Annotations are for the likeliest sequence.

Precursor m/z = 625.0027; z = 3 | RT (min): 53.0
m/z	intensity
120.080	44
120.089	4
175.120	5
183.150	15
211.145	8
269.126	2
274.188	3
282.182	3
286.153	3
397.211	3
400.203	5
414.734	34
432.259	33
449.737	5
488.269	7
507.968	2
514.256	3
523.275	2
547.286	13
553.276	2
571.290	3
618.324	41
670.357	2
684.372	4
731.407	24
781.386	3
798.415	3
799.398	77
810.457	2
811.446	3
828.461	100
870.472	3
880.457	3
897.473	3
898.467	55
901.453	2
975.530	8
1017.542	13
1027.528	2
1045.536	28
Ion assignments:
175.12 y1
274.19 y2
432.26 y4
547.29 y5
618.32 y6
731.41 y7
828.46 y8
414.73 y8(2+)
975.53 y9
488.27 y9(2+)
286.15 b2
571.29 b5
684.37 b6
799.40 b7
400.20 b7(2+)
898.47 b8
449.74 b8(2+)
1045.54 b9
523.28 b9(2+)
810.46 y8-18
269.13 b2-17
553.28 b5-18
781.39 b7-18
880.46 b8-18
1027.53 b9-18
870.47 a8
1017.54 a9
183.15 int(PL-28)
211.15 int(PL)
282.18 int(PLA)
397.21 int(PLAD)
514.26 int(PTSLN[Deamidated])
120.08 imm. F
Sequence: ERPTSLN[Deamidated]VFPLADGTVR (99%)
Mods: deamidation on N7
Theoretical neutral mass: 1871.9741 Da
Precursor error: +6.5 ppm
Share of listed intensity explained: 97%
Cleavages seen: 12 of 16
Observed mass: 1871.986 Da
Order taken from the database: E1-R2, P3-S5, G14-T15

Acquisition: Derived from Homo sapiens. The peptides come from proteins digested with trypsin. Precursor fragmentation: HCD.